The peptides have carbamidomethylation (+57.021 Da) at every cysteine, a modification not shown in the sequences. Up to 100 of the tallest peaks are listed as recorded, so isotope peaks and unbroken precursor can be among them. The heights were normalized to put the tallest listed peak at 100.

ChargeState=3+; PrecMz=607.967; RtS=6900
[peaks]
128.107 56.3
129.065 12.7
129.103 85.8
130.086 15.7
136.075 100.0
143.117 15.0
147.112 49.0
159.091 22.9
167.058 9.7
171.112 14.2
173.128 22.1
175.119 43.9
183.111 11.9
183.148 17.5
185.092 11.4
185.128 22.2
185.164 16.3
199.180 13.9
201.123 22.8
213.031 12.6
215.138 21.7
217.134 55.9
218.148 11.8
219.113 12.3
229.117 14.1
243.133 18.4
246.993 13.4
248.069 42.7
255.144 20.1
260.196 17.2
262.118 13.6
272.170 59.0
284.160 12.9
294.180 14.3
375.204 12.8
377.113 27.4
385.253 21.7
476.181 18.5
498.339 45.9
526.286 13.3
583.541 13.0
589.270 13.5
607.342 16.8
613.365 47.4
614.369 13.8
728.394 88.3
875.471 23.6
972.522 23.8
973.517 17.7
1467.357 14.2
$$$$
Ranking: {"SCEVLFNPFDDIIPR": 0.99}
Modifications: only the fixed ones; Backbone bonds with an ion: 12 of 14; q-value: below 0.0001; Source protein: Spliceosome-associated protein CWC27 homolog (CWC27, Q6UX04); Position in protein: 163-177; Taxon: Homo sapiens; Order not fixed by the main ion series: S1-C2, F6-N7
Labelled peaks: 175.119 y1+, 272.170 y2+, 385.253 y3+, 498.339 y4+, 613.365 y5+, 728.394 y6+, 875.471 y7+, 972.522 y8+, 248.069 b2+, 377.113 b3+, 476.181 b4+, 589.270 b5+, 255.144 y2-NH3+, 375.204 int(LFN), 614.369 y5+ isotope, 973.517 y8+ isotope

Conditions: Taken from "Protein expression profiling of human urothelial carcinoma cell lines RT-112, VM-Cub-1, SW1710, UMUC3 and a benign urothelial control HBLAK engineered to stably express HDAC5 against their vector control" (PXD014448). Sample source (organism): Homo sapiens. The sample: strain: HBLAK; material: cultured cells; genotype: empty vector control; health: benign urothelial; medium: CnT-Prime epithelial culture medium. Protease for the digest: trypsin. Instrument: Q Exactive, HCD.